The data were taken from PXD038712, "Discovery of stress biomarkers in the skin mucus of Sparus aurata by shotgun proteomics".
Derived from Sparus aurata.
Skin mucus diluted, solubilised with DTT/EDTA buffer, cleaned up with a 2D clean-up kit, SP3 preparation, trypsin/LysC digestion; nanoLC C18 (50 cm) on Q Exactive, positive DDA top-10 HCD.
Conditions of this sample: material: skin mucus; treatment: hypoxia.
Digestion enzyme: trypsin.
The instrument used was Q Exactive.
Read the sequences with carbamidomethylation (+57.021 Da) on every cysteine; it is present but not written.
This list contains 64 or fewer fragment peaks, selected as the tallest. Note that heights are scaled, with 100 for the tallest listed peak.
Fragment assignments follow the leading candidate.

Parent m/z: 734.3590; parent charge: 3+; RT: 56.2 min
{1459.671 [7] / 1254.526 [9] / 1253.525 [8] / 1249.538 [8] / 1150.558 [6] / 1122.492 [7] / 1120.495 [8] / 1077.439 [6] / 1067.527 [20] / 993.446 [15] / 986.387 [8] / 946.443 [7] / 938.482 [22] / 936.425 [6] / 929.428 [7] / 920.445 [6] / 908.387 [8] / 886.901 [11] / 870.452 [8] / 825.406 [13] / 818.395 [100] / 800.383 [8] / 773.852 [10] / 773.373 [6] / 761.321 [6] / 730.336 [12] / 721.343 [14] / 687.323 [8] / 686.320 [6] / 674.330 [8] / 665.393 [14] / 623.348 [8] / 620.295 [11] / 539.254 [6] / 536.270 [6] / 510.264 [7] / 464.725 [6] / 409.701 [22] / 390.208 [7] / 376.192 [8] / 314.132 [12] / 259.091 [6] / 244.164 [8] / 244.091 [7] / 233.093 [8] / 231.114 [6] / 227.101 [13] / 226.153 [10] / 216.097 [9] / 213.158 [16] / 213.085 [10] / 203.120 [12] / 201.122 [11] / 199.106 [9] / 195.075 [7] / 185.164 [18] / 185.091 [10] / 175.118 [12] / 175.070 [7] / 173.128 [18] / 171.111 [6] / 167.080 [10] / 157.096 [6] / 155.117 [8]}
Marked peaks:
- 171.11: int(PT-CO)
- 173.13: a2
- 175.12: y1
- 199.11: int(PT)
- 201.12: b2
- 216.10: int(SQ)
- 390.21: y3
- 409.70: y7²⁺
- 464.73: y8-H2O²⁺
- 510.26: b5
- 620.30: y5
- 623.35: b6
- 721.34: y6
- 800.38: y7-H2O
- 818.40: y7
- 825.41: b8
- 929.43: y8-NH3
- 938.48: b9
- 1067.53: b10
- 1150.56: b11-H2O
Proposed sequence: TVTAHLSDLETSQPTTESQR [firm]
Mods: none | Formula: C90H149N27O37 | Monoisotopic mass: 2200.0608 Da | Protein: Spartin a (SPART, A0A671WUU1) | Location: 81-100 | Residues the ladder does not order: T1-V2, T3-H5, S7-D8, T11-Q13, T16-E17, S18-Q19